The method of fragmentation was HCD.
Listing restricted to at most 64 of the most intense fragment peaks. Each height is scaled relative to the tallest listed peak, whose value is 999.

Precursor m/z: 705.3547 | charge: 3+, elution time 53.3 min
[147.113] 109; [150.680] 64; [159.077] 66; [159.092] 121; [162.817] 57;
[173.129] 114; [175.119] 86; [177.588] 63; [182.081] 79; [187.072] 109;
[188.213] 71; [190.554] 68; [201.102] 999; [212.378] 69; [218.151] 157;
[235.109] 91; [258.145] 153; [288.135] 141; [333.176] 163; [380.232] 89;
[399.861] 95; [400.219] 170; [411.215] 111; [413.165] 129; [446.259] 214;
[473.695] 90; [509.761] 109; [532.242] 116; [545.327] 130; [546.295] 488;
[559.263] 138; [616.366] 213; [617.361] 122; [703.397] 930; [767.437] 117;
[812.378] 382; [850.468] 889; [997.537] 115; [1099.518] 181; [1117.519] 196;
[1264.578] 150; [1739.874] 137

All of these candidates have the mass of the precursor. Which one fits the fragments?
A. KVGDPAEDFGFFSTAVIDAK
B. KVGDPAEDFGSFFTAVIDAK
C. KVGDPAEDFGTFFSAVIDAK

C fits best.

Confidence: 0.99
Explained peaks: y1 (147.113) | y2 (218.151) | y3 (333.176) | y4 (446.259) | y5 (545.327) | y6 (616.366) | y7 (703.397) | y8 (850.468) | y9 (997.537) | b4 (400.219) | b8 (812.378) | b11 (1117.519) | b11++ (559.263) | b12 (1264.578) | b11-H2O (1099.518) | int. GT (159.077) | int. DA (187.072) | int. FS (235.109) | int. SAV (258.145) | int. DPAE (413.165)